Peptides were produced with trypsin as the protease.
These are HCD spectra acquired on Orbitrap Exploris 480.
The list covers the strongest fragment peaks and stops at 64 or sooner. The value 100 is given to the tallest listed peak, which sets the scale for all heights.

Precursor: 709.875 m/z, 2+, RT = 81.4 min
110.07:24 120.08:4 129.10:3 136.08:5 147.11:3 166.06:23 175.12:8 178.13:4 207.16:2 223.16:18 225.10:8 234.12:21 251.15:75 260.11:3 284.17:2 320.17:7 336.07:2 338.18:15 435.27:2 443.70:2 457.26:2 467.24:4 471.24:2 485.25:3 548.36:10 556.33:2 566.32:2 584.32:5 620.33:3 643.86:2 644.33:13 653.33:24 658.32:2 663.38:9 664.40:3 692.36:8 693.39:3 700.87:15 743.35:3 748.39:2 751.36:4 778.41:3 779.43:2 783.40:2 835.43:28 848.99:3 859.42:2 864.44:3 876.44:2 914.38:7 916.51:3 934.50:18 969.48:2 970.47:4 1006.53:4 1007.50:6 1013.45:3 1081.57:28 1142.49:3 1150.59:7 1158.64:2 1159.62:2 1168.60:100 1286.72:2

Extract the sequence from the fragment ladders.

Taking the precursor at m/z 709.875 with its charge of 2+, we get a neutral mass of 1417.735 Da.

With water plus a proton (19.018) as the starting point, the y ladder from the C-terminus reads:
y1 175.12: +156.10 = R
y3 435.27: +260.15 = tentatively F + L/I, order unknown
y4 548.36: +113.09 = L/I
y5 663.38: +115.02 = D
y6 778.41: +115.03 = D
y7 835.43: +57.02 = G
y8 934.50: +99.07 = V
y9 1081.57: +147.07 = F
y10 1168.60: +87.03 = S
From the last y ion to the intact peptide (MH+): 250.14 = tentatively H + L/I, order unknown

Reading the b ions from the N-terminus, with a proton (1.007) as the start:
b2 251.15: +250.14 = tentatively H + L/I, order unknown
b3 338.18: +87.03 = S
b4 485.25: +147.07 = F
b5 584.32: +99.07 = V

Combined: <gap 250.14>SFVGDDL<gap 260.15>R. These steps give only the mass of each gap. L is written for L/I.

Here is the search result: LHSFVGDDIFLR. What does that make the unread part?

- LH: calculated 250.143, observed 250.14
- FL: calculated 260.152, observed 260.15
Peptide mass: 1417.735 Da (calculated).

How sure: 0.99
Fragment matches: {"y10": 1168.60, "b2": 251.15, "y9": 1081.57, "y7": 835.43, "y11^2": 653.33, "immonium H": 110.07, "y8": 934.50, "a2": 223.16, "precursor-H2O^2": 700.87, "b3": 338.18, "y11-H2O^2": 644.33, "y4": 548.36, "y5": 663.38, "HS internal": 225.10, "y1": 175.12, "y10-H2O": 1150.59, "b3-H2O": 320.17, "b5": 584.32, "b4-H2O": 467.24, "immonium F": 120.08, "b4": 485.25, "y6": 778.41, "a5": 556.33, "HSFV internal": 471.24, "a4": 457.26, "y3": 435.27}